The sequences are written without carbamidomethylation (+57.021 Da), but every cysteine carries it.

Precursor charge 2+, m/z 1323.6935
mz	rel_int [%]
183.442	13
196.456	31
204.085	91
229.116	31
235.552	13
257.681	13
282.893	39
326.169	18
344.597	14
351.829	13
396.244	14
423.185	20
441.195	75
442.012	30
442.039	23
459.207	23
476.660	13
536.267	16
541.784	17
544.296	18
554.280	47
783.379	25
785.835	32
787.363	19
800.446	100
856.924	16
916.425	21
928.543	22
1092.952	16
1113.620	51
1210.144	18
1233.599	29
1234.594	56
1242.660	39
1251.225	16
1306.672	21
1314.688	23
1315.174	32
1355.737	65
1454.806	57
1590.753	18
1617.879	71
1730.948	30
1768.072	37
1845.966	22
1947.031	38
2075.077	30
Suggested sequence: EVETIQTDIYVLEGQKPQDTIVK
Assignment confidence: 99%
Competing matches: none in contention
Modifications: none
Elemental formula: C117H192N28O41
Theoretical neutral mass: 2645.3800 Da
Error: -2.8 ppm
From protein: Periplakin (PPL, A0A671V0I1)
Protein positions: 913-935
Assigned peaks: 229.116 = b2, 441.195 = b4-H2O, 459.207 = b4, 554.280 = b5-H2O, 783.379 = b7-H2O, 800.446 = y7, 916.425 = b8, 928.543 = y8, 1113.620 = y10, 1242.660 = y11, 1314.688 = prec-H2O^2, 1315.174 = prec-NH3^2, 1355.737 = y12, 1454.806 = y13, 1590.753 = b14, 1617.879 = y14, 1730.948 = y15, 1845.966 = y16, 1947.031 = y17, 2075.077 = y18

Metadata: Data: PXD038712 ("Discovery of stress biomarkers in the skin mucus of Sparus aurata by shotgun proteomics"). The sample was prepared from Sparus aurata. Sample details: material: skin mucus; treatment: hypoxia. Enzyme: trypsin. Spectrometer: Q Exactive.